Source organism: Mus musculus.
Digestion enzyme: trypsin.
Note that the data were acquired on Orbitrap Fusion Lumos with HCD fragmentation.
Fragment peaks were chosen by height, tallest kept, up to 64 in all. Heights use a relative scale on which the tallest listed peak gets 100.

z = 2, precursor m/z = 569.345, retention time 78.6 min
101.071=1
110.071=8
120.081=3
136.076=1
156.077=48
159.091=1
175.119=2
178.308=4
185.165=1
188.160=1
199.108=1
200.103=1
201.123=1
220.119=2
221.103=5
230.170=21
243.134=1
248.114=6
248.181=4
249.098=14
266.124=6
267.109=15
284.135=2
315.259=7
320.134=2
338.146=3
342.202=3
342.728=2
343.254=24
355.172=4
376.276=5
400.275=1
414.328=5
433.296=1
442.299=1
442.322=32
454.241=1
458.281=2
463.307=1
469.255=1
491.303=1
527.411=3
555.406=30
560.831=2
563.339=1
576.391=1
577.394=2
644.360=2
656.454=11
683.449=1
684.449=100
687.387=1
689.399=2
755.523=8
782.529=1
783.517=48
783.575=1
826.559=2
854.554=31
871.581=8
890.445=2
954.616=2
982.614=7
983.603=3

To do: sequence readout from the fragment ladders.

A precursor at m/z 569.345 with charge 2+ means a neutral mass of 1136.675 Da.

y ladder (C-terminus first), start = water + proton (19.018):
y1 156.077: +137.059 = H
y2 284.135: +128.058 = Q
y3 355.172: +71.037 = A
y4 454.241: +99.069 = V
Whole peptide (MH+) minus the last y ion: 683.44 = an unassigned stretch

With a proton (1.007) as the starting point, the b ladder from the N-terminus reads:
b1 343.254: +342.247 = L/I with the terminal +229.16
b2 442.322: +99.068 = V
b3 555.406: +113.084 = L/I
b4 684.449: +129.043 = E
b5 783.517: +99.068 = V
b6 854.554: +71.037 = A
b7 982.614: +128.060 = Q
Subtracting water and the last b ion from MH+: 137.06 = H

Match = (tmt)-LVLEVAQH, mass (calc.) = 1136.676 Da. Telling L from I takes more than these masses.

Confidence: confident
Fragment annotation: 101.071 -> immonium Q; 110.071 -> immonium H; 156.077 -> y1; 200.103 -> int. AQ; 230.170 -> whole tag; 243.134 -> int. LE; 266.124 -> y2-H2O; 267.109 -> y2-NH3; 284.135 -> y2; 315.259 -> a1; 338.146 -> y3-NH3; 342.202 -> int. VLE; 343.254 -> b1; 355.172 -> y3; 414.328 -> a2; 442.322 -> b2; 454.241 -> y4; 527.411 -> a3; 555.406 -> b3; 560.831 -> prec-NH3 2+; 656.454 -> a4; 684.449 -> b4; 755.523 -> a5; 783.517 -> b5; 826.559 -> a6; 854.554 -> b6; 954.616 -> a7; 982.614 -> b7